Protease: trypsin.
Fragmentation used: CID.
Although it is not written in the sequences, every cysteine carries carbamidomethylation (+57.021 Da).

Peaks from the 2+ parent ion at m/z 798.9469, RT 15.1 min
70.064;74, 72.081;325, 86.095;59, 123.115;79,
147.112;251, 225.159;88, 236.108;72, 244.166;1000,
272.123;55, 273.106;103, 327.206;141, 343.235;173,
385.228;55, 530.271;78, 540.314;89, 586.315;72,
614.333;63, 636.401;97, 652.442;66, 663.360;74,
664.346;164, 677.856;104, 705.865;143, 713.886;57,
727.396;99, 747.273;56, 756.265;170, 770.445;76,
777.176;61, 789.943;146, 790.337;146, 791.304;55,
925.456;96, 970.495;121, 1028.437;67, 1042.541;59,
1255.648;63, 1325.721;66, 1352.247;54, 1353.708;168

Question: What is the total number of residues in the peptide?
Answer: Its length is 15 residues.

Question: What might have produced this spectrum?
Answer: GLVNTTSCKPPVVPK
Probability correct: 0.90
Not ruled out: none close

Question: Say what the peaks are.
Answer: {"147.11": "y1", "244.17": "y2", "343.24": "y3", "636.40": "y6", "664.35": "y12 2+", "713.89": "y13 2+", "770.45": "y14 2+", "586.32": "b6", "1353.71": "b13", "1325.72": "a13", "789.94": "precursor-H2O 2+", "70.06": "imm(P)", "72.08": "imm(V)", "86.10": "imm(L/I)"}

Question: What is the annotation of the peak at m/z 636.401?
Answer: m/z 636.401 is assigned as y6, that is, the last 6 residues (PPVVPK), charge 1+.

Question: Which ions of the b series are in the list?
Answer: b6 and b13.